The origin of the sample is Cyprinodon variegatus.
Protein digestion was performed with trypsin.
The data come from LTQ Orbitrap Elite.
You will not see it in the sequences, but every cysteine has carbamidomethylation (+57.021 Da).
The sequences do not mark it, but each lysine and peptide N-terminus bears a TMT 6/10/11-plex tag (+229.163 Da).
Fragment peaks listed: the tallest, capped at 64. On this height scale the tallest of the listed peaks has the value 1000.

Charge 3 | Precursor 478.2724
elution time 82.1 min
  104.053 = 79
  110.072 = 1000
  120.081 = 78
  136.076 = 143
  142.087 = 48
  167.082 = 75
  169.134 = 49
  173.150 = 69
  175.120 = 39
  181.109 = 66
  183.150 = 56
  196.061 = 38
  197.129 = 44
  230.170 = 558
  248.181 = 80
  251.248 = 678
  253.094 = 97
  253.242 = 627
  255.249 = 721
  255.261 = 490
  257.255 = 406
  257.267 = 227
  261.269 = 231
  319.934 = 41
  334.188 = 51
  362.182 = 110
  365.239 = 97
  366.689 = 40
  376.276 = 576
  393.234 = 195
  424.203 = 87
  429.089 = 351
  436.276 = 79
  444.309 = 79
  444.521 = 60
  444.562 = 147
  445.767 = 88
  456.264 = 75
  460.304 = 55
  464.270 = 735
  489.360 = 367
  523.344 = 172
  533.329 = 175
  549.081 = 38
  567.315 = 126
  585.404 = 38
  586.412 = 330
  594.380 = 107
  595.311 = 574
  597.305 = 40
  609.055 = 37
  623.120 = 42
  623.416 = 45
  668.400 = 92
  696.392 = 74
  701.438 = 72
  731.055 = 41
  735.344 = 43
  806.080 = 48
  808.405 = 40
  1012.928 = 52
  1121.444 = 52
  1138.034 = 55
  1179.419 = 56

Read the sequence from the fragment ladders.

For precursor m/z 478.2724 and charge 3+: neutral mass 1431.795 Da.

y fragments, read from the C-terminus, starting with one water and one proton (19.018):
y1 376.276: +357.258 = K(+229.16)
y2 489.360: +113.084 = L/I
y3 586.412: +97.052 = P
y4 701.438: +115.026 = D
Gap from the last y ion to MH+: 731.36 = residues not identified by this step

We read the b series from the N-terminus, starting from a proton (1.007):
b1 393.234: +392.227 = Y with the terminal +229.16
b2 464.270: +71.036 = A
b3 595.311: +131.041 = M

Between the cleavages of b 595.311 and y 701.438, by the precursor mass: 137.06 = H

matched_peptide = YAMHDPLK; calculated_mass = 1431.795 Da. Note that the steps do not separate L from I.

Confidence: confident
Labelled peaks:
m/z 104.053: M immonium
m/z 110.072: H immonium
m/z 136.076: Y immonium
m/z 230.170: tag ion
m/z 365.239: a1+
m/z 366.689: b4++
m/z 376.276: y1+
m/z 393.234: b1+
m/z 424.203: b5++
m/z 436.276: a2+
m/z 464.270: b2+
m/z 489.360: y2+
m/z 567.315: a3+
m/z 586.412: y3+
m/z 595.311: b3+
m/z 701.438: y4+